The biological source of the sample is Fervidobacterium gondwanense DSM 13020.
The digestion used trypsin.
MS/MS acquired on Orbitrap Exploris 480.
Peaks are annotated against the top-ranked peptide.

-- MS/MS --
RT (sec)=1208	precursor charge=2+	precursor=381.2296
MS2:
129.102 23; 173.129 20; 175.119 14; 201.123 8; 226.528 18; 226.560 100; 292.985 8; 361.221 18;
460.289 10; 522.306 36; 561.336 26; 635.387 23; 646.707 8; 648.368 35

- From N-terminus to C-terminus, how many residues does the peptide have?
  7 amino acid residues.

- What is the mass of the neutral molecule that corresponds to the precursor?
  The expression (m/z − 1.00728) × 2 evaluates to 760.445 Da.

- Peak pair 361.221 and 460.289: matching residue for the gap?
  Between the peaks lies a gap of 99.068, matching valine (V), for which the residue mass is 99.068.

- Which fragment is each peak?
  648.368 [y6], 561.336 [y5], 173.129 [a2], 361.221 [y3], 175.119 [y1], 460.289 [y4], 201.123 [b2]

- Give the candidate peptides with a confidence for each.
  ISTVVSR
Confidence in the match: 99%
Next best: -

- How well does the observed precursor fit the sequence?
  Calc. m/z 381.2294, error +0.5 ppm.